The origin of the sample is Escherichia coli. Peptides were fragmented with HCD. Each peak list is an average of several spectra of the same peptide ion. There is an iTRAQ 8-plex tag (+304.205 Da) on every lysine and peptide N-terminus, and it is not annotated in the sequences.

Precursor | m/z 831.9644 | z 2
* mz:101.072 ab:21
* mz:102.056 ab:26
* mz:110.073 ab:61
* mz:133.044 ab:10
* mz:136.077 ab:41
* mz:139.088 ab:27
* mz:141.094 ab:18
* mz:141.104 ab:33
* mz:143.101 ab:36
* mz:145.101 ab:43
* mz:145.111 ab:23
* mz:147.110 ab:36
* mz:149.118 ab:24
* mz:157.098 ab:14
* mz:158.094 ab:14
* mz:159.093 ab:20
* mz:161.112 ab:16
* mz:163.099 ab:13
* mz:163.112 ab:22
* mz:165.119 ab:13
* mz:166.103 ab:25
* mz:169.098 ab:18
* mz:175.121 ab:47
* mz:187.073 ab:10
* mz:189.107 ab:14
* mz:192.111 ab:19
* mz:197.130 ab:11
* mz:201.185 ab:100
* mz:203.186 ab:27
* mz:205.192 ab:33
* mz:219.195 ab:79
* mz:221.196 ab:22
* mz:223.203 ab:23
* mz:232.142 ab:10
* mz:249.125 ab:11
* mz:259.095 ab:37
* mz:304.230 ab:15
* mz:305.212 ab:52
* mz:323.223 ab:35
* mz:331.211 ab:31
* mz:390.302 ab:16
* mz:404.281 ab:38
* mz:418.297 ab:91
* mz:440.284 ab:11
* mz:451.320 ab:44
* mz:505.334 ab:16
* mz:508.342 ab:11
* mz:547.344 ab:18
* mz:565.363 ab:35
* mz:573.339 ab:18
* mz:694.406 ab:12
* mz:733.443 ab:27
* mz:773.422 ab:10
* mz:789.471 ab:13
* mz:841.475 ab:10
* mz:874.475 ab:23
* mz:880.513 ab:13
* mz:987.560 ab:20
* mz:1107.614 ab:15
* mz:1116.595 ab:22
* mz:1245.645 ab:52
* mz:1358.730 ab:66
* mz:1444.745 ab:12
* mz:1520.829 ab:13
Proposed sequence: IEEITAEIEVGR (0.99)
Mods: only the fixed ones; Explained intensity: 27%; Bond coverage: 9 of 11; Taxon: Escherichia coli; Order not fixed by the main ion series: A6-E7, I8-E9
Peak annotations: 418.297 b1, 1245.645 y11, 305.212 cleaved tag, 175.121 y1, 331.211 y3, 102.056 imm. E, 874.475 y8, 1116.595 y10, 987.560 y9, 547.344 b2, 573.339 y5, 390.302 a1, 158.094 y1-NH3, 789.471 b4, 773.422 y7, 232.142 y2